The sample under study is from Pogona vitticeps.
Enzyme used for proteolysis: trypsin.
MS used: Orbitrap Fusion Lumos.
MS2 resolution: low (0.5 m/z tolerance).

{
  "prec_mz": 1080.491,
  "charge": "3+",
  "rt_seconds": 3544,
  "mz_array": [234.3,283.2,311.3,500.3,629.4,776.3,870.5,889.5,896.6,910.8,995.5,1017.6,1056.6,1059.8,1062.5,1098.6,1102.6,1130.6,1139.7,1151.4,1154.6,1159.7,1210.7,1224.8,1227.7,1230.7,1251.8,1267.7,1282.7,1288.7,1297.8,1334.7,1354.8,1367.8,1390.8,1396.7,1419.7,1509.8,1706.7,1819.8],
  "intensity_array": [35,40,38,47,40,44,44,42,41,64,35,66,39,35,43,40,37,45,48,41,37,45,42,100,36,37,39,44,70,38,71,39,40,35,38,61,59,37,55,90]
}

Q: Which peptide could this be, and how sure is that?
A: FYLEKEC(+57.02)KEYC(+57.02)GVLPDGDDEFLQLGSQ
Estimated confidence: 99%

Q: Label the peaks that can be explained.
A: 1224.8 = b20++; 1819.8 = b14; 910.8 = b14++; 1706.7 = b13; 896.6 = y23+++; 1151.4 = y10; 1098.6 = b8; 1354.8 = b22++; 283.2 = a2; 1390.8 = b10; 311.3 = b2; 1102.6 = b18++; 1227.7 = b9; 234.3 = y2

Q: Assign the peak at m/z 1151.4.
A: You are looking at y10 at m/z 1151.4, which corresponds to the last 10 residues (DDEFLQLGSQ), charge 1+.